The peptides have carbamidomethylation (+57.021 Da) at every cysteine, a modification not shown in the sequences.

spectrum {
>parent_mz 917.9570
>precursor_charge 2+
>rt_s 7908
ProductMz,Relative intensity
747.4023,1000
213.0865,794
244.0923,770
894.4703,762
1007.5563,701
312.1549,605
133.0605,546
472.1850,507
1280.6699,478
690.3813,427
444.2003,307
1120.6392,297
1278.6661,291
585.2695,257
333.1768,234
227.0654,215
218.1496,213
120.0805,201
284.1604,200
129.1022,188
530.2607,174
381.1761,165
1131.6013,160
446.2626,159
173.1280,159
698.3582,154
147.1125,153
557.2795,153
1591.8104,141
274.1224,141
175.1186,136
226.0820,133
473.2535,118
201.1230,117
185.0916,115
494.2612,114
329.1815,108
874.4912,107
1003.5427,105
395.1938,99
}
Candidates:
1. DQPDVCILFGPFLDAK: 0.99
Mods: only the fixed ones
Precursor mass error: +1.3 ppm
Bond coverage: 11 of 15
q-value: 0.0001
From protein: DNA polymerase alpha subunit B (Pola2, P33611)
Species: Mus musculus
Neutral mass: 1833.899 Da
Peak labels:
747.4023	y7+
213.0865	int(PD)
244.0923	b2+
894.4703	y8+
1007.5563	y9+
312.1549	int(PDV)
472.1850	int(PDVC)
1280.6699	y11+
690.3813	y6+
1120.6392	y10+
585.2695	int(PDVCI)
333.1768	y3+
227.0654	b2-NH3+
218.1496	y2+
120.0805	imm(F)
129.1022	y1-H2O+
446.2626	y4+
698.3582	int(PDVCIL)
147.1125	y1+
1591.8104	y14+
274.1224	int(CI)
226.0820	b2-H2O+
201.1230	y2-NH3+
185.0916	int(PD-CO)

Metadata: Organism of origin: Mus musculus. FASP digestion (TCEP reduction, iodoacetamide alkylation, trypsin/LysC), C18 StageTip desalting; nanoLC on 50 cm C18 column, 150 min gradient, Orbitrap Exploris 480, data-dependent HCD acquisition, label-free quantification. Protease for the digest: trypsin. Instrument: Orbitrap Exploris 480, HCD.